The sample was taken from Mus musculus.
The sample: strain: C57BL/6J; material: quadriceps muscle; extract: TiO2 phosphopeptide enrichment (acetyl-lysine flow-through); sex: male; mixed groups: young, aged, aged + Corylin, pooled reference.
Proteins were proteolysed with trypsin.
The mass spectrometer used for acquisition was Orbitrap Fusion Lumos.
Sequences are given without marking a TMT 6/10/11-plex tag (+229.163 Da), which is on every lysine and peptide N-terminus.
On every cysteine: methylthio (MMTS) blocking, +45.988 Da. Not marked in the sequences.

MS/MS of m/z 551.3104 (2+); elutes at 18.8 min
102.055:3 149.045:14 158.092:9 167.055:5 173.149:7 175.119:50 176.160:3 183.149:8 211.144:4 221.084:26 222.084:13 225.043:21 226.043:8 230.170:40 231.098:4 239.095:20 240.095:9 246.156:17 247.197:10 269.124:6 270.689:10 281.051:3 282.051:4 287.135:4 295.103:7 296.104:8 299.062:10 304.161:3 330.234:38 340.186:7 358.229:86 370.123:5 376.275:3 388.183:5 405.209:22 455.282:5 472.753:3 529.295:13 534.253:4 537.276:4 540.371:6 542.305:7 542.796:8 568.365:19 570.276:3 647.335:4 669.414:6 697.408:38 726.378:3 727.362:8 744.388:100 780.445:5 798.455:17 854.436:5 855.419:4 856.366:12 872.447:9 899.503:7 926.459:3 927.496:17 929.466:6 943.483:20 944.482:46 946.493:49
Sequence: QPIETER
ID confidence: 99%
PTMs: only the fixed ones
Chemical formula: C44[13C]4H81N12[15N]O16
Theoretical neutral mass: 1100.6029 Da
Mass error: +3.1 ppm
Bonds covered: 6 of 6
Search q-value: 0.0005
Source protein: Titin (Ttn, A2ASS6)
Location: 17034-17040
Precursor neutral mass: 1100.606 Da
Fragment matches:
Imm-E	102.055
y1-NH3	158.092
y1	175.119
internal-PI-CO	183.149
internal-PI	211.144
cleaved tag	230.170
internal-ET	231.098
y2-NH3	287.135
y2	304.161
a1	330.234
internal-PIE	340.186
b1	358.229
y3-NH3	388.183
y3	405.209
b2	455.282
y4	534.253
a3	540.371
precursor-H2O++	542.305
precursor-NH3++	542.796
b3	568.365
internal-PIETE	570.276
y5	647.335
a4	669.414
b4	697.408
y6-H2O	726.378
y6-NH3	727.362
y6	744.388
b5-H2O	780.445
b5	798.455
a6	899.503
b6	927.496